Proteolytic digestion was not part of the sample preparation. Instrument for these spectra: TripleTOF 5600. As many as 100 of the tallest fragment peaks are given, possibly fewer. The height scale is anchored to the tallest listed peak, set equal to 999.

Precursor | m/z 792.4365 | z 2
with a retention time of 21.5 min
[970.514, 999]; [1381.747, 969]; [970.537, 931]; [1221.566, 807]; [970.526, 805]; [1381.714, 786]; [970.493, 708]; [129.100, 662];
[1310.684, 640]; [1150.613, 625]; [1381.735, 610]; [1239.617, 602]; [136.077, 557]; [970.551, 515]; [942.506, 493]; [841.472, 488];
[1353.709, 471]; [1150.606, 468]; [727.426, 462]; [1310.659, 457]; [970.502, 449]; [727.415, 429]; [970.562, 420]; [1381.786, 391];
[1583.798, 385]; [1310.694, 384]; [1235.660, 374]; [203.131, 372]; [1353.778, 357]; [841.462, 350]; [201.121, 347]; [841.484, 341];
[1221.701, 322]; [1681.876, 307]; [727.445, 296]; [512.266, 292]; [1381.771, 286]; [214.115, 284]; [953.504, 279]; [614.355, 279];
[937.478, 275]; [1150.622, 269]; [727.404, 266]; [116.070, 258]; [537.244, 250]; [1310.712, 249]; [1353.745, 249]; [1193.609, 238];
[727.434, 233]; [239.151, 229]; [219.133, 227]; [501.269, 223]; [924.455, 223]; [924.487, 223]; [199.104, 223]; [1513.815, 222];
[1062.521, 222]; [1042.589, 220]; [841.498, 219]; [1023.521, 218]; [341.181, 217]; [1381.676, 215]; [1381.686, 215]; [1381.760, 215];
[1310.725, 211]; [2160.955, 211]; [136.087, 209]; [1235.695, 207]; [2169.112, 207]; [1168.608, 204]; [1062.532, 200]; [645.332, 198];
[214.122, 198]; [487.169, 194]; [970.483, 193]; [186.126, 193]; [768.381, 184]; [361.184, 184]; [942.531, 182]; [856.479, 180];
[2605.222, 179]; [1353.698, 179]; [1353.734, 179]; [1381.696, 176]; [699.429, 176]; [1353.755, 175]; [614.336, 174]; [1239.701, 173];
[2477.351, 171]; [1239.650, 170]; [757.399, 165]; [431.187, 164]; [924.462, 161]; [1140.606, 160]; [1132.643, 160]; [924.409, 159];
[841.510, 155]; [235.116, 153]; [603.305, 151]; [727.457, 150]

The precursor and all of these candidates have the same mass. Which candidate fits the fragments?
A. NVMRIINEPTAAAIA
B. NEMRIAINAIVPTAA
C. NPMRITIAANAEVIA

A, peptide NVMRIINEPTAAAIA. Ion matches (b and y): 13 for A, 0 for B and 1 for C.

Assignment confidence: 99%
Explained peaks: a2 = 186.13, b2 = 214.12, int(PTAA) = 341.18, b4 = 501.27, b5 = 614.34, y7 = 614.36, a6 = 699.43, b6 = 727.43, b7 = 841.47, b8-NH3 = 953.50, b8 = 970.51, y10 = 970.53, b10-H2O = 1150.61, b10 = 1168.61, y12-H2O = 1221.70, b11 = 1239.65, y12 = 1239.70, b12 = 1310.68, y13-NH3 = 1353.71, a13 = 1353.73, b13 = 1381.74